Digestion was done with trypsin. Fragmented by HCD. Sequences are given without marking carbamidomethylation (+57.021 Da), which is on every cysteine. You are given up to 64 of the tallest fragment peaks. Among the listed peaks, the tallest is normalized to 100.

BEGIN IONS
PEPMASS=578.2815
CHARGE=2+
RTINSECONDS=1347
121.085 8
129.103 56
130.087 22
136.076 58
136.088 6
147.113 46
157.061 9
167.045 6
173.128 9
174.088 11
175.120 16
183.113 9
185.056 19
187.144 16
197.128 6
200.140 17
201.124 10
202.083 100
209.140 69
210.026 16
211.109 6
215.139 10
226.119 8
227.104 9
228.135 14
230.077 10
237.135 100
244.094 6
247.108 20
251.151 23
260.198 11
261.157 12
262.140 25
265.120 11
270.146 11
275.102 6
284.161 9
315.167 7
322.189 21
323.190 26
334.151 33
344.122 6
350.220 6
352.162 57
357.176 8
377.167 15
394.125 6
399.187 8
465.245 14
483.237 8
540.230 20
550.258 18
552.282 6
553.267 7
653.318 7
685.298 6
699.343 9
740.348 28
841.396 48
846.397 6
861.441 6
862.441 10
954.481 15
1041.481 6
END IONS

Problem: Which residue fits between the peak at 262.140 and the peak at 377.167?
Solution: gap=115.027; residue=aspartate (D); residue mass=115.027

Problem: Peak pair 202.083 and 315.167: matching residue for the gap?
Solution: The two peaks differ by 113.084; this matches leucine or isoleucine (L/I), residue mass 113.084.

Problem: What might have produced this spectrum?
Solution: SNITSIYDDK, confident, 99%

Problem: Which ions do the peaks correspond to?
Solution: b2 = 202.083 | Imm-Y = 136.076 | y1-H2O = 129.103 | y7 = 841.396 | y1 = 147.113 | y6 = 740.348 | y2 = 262.140 | y1-NH3 = 130.087 | y4 = 540.230 | b2-NH3 = 185.056 | y8 = 954.481 | y3 = 377.167 | a2 = 174.088 | b4-NH3 = 399.187 | b3 = 315.167 | y5 = 653.318 | int(YDD) = 394.125

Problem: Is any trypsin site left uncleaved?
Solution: None.

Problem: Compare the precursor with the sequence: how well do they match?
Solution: The error is +2.5 ppm, given a calculated m/z of 578.2800.

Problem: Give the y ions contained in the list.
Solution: y1, y2, y3, y4, y5, y6, y7 and y8.